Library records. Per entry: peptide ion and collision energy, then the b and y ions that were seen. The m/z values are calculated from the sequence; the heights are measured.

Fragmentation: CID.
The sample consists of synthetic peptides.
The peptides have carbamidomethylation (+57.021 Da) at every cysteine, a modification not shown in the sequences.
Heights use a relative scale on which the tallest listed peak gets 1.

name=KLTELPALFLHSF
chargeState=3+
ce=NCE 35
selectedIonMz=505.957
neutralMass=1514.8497
mass/charge	Abund	ion
166.086	0.020	y1+
252.134	0.020	y4++
253.118	0.050	y2+
325.668	0.370	y5++
341.710	0.220	b6++
343.234	0.020	b3+
377.229	0.190	b7++
382.211	0.350	y6++
390.177	0.120	y3+
433.771	0.600	b8++
466.255	0.670	y8++
472.277	0.070	b4+
522.797	0.030	y9++
563.847	0.090	b10++
585.361	0.400	b5+
587.319	0.020	y10++
632.377	0.160	b11++
650.330	1.000	y5+
675.893	0.100	b12++
694.385	0.020	y12++
753.451	0.650	b7+
763.414	0.220	y6+
834.451	0.070	y7+
866.535	0.250	b8+
931.504	0.030	y8+
1013.603	0.010	b9+

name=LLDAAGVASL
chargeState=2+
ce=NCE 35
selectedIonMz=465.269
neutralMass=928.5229
mass/charge	Abund	ion
132.102	0.020	y1+
219.134	0.150	y2+
227.175	0.050	b2+
290.171	0.510	y3+
342.202	0.050	b3+
389.239	0.060	y4+
413.239	0.110	b4+
446.261	1.000	y5+
484.277	1.000	b5+
517.298	0.140	y6+
541.298	0.080	b6+
588.335	0.040	y7+
640.366	0.960	b7+
703.362	0.040	y8+
711.404	0.270	b8+
798.436	0.280	b9+
816.446	0.020	y9+

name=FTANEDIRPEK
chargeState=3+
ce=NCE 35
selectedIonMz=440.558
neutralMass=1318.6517
mass/charge	Abund	ion
249.123	0.090	b2+
321.700	0.540	y5++
434.203	0.050	b4+
500.757	0.070	y8++
536.275	1.000	y9++
586.799	0.170	y10++
587.280	0.150	b10++
642.393	0.010	y5+
678.273	0.090	b6+

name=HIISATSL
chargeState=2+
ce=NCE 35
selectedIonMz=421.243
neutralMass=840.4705
mass/charge	Abund	ion
132.102	0.230	y1+
219.134	0.630	y2+
251.150	0.020	b2+
320.182	0.100	y3+
355.695	0.220	b7++
364.234	0.070	b3+
451.266	0.020	b4+
478.251	0.040	y5+
522.303	0.140	b5+
623.351	0.850	b6+
710.383	1.000	b7+

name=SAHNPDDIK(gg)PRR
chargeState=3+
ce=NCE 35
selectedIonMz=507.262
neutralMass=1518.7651
mass/charge	Abund	ion
296.135	0.082	b3+
335.709	0.016	y4++
392.251	0.639	y5++
410.178	0.148	b4+
428.273	0.049	y3+
449.764	0.311	y6++
546.757	0.016	b9++
555.804	1.000	y8++
612.826	0.918	y9++
622.258	0.066	b6+
673.334	0.033	b11++
681.355	0.148	y10++
737.285	0.115	b7+

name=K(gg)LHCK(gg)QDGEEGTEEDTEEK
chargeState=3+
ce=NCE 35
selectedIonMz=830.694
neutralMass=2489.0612
mass/charge	Abund	ion
276.155	0.100	y2+
311.140	0.040	y5++
356.229	0.110	b2+
405.198	0.150	y3+
440.183	0.030	y7++
448.232	0.050	b5++
493.288	0.300	b3+
506.246	0.470	y4+
512.261	0.320	b6++
569.775	0.940	b7++
583.738	0.040	y10++
598.285	0.360	b8++
621.273	0.200	y5+
648.260	0.060	y11++
653.319	0.310	b4+
662.807	0.960	b9++
676.770	0.020	y12++
727.328	0.930	b10++
734.284	0.070	y13++
750.315	0.340	y6+
755.839	0.200	b11++
798.313	0.750	y14++
806.363	0.290	b12++
870.884	0.450	b13++
879.358	0.460	y7+
895.457	0.070	b5+
919.382	0.070	y15++
935.405	0.030	b14++
980.405	0.270	y8+
992.919	0.390	b15++
999.397	0.240	y16++
1023.515	0.230	b6+
1037.427	1.000	y9+
1067.927	0.340	y17++
1107.964	0.220	b17++
1124.469	0.030	y18++
1138.542	0.120	b7+
1166.469	0.590	y10+
1172.485	0.310	b18++
1195.564	0.120	b8+
1295.512	0.110	y11+
1324.606	0.050	b9+
1352.534	0.350	y12+
1467.561	0.050	y13+
1611.718	0.040	b12+

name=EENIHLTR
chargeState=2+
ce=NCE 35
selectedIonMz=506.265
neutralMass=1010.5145
mass/charge	Abund	ion
175.119	0.200	y1+
259.092	0.067	b2+
263.658	0.089	y4++
276.167	0.889	y2+
312.143	0.022	b5++
320.200	0.044	y5++
368.685	0.089	b6++
373.135	0.200	b3+
377.222	0.378	y6++
389.251	0.578	y3+
419.209	0.067	b7++
441.743	0.289	y7++
486.219	0.200	b4+
526.310	1.000	y4+
623.278	0.311	b5+
639.394	0.156	y5+
736.362	0.533	b6+
753.437	0.289	y6+
837.410	0.111	b7+
882.479	0.044	y7+

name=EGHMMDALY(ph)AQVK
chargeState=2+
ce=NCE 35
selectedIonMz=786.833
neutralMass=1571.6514
mass/charge	Abund	ion
246.181	0.050	y2+
324.130	0.110	b3+
374.240	0.070	y3+
386.641	0.020	b7++
436.717	0.240	y7++
443.183	0.020	b8++
445.277	0.220	y4+
455.171	0.110	b4+
494.231	0.010	y8++
564.698	0.050	b9++
586.211	0.210	b5+
600.217	0.040	b10++
625.271	0.030	y10++
664.246	0.060	b11++
688.307	0.600	y5+
693.801	1.000	y11++
701.238	0.220	b6+
713.780	0.050	b12++
722.312	0.950	y12++
772.275	0.130	b7+
801.391	0.250	y6+
872.428	0.570	y7+
885.359	0.130	b8+
987.455	0.530	y8+
1118.495	0.530	y9+
1128.389	0.070	b9+
1199.426	0.020	b10+
1249.536	0.280	y10+
1327.485	0.030	b11+
1426.553	0.060	b12+